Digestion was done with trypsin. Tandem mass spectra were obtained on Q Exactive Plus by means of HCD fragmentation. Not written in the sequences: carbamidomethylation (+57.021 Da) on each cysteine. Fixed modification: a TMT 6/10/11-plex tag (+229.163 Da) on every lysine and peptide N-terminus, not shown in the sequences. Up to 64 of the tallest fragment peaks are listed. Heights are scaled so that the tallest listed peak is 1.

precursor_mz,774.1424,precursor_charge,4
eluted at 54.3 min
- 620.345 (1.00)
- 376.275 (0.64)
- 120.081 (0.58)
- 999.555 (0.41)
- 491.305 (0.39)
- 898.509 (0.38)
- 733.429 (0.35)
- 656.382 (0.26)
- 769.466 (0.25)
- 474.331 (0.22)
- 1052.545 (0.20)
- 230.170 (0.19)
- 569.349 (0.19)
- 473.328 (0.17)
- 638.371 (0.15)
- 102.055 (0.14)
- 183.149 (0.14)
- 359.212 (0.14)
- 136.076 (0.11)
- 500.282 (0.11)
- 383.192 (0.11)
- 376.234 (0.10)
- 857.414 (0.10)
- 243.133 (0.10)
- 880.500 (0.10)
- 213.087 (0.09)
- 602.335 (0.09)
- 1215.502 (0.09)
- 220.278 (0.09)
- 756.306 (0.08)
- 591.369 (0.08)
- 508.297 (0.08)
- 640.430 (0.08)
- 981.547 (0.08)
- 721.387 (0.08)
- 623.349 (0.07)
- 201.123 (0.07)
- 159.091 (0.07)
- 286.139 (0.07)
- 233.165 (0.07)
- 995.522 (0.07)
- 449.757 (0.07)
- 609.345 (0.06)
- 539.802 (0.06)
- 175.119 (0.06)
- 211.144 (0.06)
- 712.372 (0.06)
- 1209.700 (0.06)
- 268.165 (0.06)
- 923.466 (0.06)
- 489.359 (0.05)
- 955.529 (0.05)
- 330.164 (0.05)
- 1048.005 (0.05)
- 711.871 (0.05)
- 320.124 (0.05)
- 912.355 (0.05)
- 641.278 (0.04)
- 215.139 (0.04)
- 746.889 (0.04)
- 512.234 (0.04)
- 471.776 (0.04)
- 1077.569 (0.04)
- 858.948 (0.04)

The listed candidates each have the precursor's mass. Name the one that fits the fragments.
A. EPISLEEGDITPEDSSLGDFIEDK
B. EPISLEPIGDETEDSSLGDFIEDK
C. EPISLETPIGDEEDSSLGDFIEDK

C, peptide EPISLETPIGDEEDSSLGDFIEDK. The b and y ions that match come to 12 for A, 12 for B and 15 for C.

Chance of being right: 99%
Fragment assignments: 102.055 [Imm-E], 120.081 [Imm-F], 183.149 [int(PI-CO)], 201.123 [int(IS)], 211.144 [int(PI)], 215.139 [int(LE-CO)], 230.170 [intact tag], 243.133 [int(LE)], 268.165 [int(PIG)], 286.139 [int(IGD)], 320.124 [int(GDF)], 330.164 [int(SLE)], 359.212 [b1], 376.275 [y1], 383.192 [int(PIGD)], 491.305 [y2], 512.234 [int(PIGDE)], 569.349 [b3], 602.335 [y3-H2O], 620.345 [y3], 638.371 [b4-H2O], 641.278 [int(PIGDEE)], 656.382 [b4], 733.429 [y4], 769.466 [b5], 880.500 [y5], 898.509 [b6], 981.547 [b7-H2O], 995.522 [y6], 999.555 [b7], 1048.005 [y17^2], 1052.545 [y7], 1209.700 [b9]